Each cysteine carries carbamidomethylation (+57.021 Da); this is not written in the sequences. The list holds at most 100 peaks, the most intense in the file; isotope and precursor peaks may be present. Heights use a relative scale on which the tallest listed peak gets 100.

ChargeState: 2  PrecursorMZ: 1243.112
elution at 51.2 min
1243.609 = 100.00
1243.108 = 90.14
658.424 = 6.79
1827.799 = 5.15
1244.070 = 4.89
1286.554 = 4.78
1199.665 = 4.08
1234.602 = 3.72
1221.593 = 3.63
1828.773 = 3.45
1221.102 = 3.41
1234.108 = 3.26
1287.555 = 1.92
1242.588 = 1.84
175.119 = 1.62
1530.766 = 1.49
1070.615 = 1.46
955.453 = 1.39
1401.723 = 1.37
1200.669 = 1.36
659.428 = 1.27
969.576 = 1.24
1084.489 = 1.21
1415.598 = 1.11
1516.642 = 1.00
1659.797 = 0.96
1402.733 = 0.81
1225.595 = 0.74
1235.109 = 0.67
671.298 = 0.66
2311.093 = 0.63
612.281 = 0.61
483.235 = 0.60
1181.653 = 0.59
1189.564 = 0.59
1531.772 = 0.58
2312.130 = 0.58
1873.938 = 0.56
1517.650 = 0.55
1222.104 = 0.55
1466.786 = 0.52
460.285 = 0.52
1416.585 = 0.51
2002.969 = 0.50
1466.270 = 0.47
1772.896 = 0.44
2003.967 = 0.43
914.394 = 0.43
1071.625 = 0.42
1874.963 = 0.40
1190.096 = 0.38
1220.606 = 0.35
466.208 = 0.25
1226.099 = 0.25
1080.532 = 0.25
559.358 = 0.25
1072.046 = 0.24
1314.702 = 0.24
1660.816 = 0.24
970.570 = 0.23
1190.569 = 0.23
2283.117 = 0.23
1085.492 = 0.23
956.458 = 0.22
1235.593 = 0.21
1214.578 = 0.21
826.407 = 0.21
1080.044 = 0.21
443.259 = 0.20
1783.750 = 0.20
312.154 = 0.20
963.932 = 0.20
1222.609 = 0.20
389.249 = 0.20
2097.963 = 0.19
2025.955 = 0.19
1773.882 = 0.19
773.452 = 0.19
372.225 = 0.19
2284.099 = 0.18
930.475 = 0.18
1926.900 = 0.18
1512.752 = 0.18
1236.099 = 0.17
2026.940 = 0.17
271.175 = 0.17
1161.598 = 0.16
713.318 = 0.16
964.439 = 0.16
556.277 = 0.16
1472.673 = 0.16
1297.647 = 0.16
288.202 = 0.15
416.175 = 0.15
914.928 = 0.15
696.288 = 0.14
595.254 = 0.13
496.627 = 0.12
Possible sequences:
  YYRETIEESDETPVDVVATLR - 0.99
Modifications: none
Matched intensity: 90%
Backbone bonds with an ion: 19 of 20
Protein match: 1L-myo-inositol-1-phosphate synthase (FRAAL6860, Q0RAQ7)
Position in protein: 103-123
Observed mass: 2484.209 Da
Order taken from the database: P13-V14
Annotation: 1243.609 -> precursor++ isotope; 1243.108 -> precursor++; 658.424 -> y6; 1827.799 -> b15; 1286.554 -> b10; 1199.665 -> y11; 1234.602 -> precursor-H2O++ isotope; 1234.108 -> precursor-H2O++; 1287.555 -> b10 isotope; 175.119 -> y1; 1530.766 -> y14; 1070.615 -> y10; 955.453 -> b7; 1401.723 -> y13; 1200.669 -> y11 isotope; 659.428 -> y6 isotope; 969.576 -> y9; 1084.489 -> b8; 1415.598 -> b11; 1516.642 -> b12; 1659.797 -> y15; 1402.733 -> y13 isotope; 1235.109 -> precursor-H2O++ 2nd isotope; 2311.093 -> b20; 612.281 -> b4; 483.235 -> b3; 1181.653 -> y11-H2O; 1531.772 -> y14 isotope; 1873.938 -> y17; 1517.650 -> b12 isotope; 460.285 -> y4; 2002.969 -> y18; 1772.896 -> y16; 2003.967 -> y18 isotope; 914.394 -> b15++; 1071.625 -> y10 isotope; 466.208 -> b3-NH3; 559.358 -> y5; 1314.702 -> y12; 1085.492 -> b8 isotope; 956.458 -> b7 isotope; 826.407 -> b6; 1080.044 -> y19++; 443.259 -> y4-NH3; 312.154 -> int(PVD); 963.932 -> b16++; 389.249 -> y3; 2025.955 -> b17; 773.452 -> y7; 372.225 -> y3-NH3; 1512.752 -> y14-H2O; 271.175 -> y2-NH3; 1161.598 -> y20++; 713.318 -> b5; 964.439 -> b16++ isotope; 1297.647 -> y12-NH3; 288.202 -> y2; 696.288 -> b5-NH3; 595.254 -> b4-NH3

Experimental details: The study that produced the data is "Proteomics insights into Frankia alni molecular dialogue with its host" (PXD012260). Derived from Frankia alni ACN14a. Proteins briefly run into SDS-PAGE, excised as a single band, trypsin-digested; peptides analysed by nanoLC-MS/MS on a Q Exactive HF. Recorded for this sample: strain: ACN14a. Enzyme used for proteolysis: trypsin.